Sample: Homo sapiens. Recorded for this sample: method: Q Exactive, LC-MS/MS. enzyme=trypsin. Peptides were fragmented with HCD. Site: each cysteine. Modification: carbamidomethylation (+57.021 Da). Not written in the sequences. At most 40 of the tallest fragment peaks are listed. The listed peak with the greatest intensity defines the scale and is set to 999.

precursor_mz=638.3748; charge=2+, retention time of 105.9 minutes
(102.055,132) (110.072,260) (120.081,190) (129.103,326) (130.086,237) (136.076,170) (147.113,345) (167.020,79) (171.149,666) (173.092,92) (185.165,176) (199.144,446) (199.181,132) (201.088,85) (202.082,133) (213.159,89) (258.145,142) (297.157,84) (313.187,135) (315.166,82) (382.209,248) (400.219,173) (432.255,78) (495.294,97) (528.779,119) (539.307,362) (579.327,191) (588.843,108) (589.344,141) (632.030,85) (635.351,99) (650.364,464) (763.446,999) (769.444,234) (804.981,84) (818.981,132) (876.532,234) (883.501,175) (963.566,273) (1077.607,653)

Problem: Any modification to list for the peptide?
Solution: No modifications to list.

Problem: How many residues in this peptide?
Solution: Peptide length = 11 residues.

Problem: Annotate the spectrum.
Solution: 147.113: y1; 432.255: y3; 579.327: y4; 650.364: y5; 763.446: y6; 876.532: y7; 963.566: y8; 1077.607: y9; 539.307: y9²⁺; 588.843: y10²⁺; 199.144: b2; 313.187: b3; 400.219: b4; 129.103: y1-H2O; 130.086: y1-NH3; 258.145: y2-H2O; 382.209: b4-H2O; 495.294: b5-H2O; 171.149: a2; 202.082: internal NS; 297.157: internal NSI-H2O; 315.166: internal NSI; 102.055: immonium E; 120.081: immonium F; 589.344: y10²⁺ 13C

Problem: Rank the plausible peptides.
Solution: VVNSILAFREK
Chance of being right: 0.99

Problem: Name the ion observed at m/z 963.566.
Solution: The peak at m/z 963.566 comes from y8, that is, the last 8 residues (SILAFREK), charge 1+.

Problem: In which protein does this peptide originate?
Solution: Aminoacylase-1 (ACY1, Q03154), residues 222 to 232.

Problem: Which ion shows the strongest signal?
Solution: The peak at m/z 763.446 is assigned to y6, which represents the last 6 residues (LAFREK), charge 1+.

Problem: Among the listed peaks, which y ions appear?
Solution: y1, y3, y4, y5, y6, y7, y8, y9 and y10.